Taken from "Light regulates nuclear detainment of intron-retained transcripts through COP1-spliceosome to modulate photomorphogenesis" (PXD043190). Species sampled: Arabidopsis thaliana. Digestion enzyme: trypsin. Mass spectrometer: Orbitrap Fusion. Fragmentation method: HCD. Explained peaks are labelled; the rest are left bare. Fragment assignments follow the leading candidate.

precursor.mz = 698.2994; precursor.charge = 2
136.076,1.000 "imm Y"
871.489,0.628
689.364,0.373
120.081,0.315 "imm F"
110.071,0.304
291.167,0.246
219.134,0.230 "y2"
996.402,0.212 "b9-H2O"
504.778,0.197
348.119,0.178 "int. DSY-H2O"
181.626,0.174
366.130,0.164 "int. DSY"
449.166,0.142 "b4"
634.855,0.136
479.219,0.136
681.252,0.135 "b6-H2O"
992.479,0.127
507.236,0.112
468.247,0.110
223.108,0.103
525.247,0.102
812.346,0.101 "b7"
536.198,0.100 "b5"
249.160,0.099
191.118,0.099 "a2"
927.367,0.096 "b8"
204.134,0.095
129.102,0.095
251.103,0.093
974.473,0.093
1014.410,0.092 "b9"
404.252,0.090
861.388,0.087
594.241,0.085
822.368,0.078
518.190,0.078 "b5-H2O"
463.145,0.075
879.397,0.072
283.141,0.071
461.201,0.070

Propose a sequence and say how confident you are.
FADDSYLDSYIS 0.99